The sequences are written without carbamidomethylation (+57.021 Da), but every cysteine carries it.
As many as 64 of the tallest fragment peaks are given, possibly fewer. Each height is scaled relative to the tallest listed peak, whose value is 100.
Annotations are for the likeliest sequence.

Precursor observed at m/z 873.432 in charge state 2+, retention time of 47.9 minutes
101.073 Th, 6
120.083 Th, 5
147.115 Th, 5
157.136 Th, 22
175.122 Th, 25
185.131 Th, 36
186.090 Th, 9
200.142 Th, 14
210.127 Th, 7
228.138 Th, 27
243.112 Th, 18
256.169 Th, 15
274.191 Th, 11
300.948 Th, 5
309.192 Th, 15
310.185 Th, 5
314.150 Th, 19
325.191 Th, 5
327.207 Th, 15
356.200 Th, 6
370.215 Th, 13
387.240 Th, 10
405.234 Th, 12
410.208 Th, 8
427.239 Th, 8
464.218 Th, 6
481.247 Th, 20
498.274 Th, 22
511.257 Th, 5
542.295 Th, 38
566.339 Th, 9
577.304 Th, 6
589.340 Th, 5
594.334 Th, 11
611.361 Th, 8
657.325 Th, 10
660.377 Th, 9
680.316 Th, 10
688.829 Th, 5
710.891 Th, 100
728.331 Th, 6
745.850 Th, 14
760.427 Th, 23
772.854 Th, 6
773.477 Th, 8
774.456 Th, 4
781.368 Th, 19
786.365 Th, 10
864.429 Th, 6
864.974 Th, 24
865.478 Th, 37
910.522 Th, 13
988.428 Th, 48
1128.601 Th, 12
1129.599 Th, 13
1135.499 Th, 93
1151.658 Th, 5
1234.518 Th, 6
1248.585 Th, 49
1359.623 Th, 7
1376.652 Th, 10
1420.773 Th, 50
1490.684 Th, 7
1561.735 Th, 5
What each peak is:
y1: 175.122
y2: 274.191
y3: 405.234
y4: 542.295
y5: 657.325
y6: 786.365
y8: 988.428
y9: 1135.499
y10: 1248.585
y11: 1376.652
y11++: 688.829
y12: 1490.684
y12++: 745.850
y13: 1561.735
y13++: 781.368
b2: 185.131
b3: 256.169
b4: 370.215
b5: 498.274
b6: 611.361
y11-NH3: 1359.623
y11-NH3++: 680.316
y13-NH3++: 772.854
b5-NH3: 481.247
b6-NH3: 594.334
b13-NH3++: 728.331
a2: 157.136
parent-H2O++: 864.429
int AN: 186.090
int NQ: 243.112
int ANQ: 314.150
int NQL: 356.200
int LANQ: 427.239
imm Q: 101.073
imm F: 120.083
Best hit: ALANQLFDSEDHMVR
ID confidence: near certain
Runners-up: -
Modifications: none
Formula: C74H116N22O25S
Explained intensity: 57%
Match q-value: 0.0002
Source protein: Chaperone protein ClpB (clpB, A0A2X0QM83)
Protein's organism: Brochothrix thermosphacta
Precursor neutral mass: 1744.849 Da
Probably co-isolated: QVVPGDQLHLAAEITR/2 at m/z 873.99, with b2 228.138, b3 327.207, y5 589.340, y6 660.377, y8 910.522, y13 1420.773

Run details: Sample details: material: bacterial cells; medium: meat simulation medium; time: exponential growth phase. Protease for the digest: trypsin. Data were collected with HCD fragmentation on Q Exactive HF-X.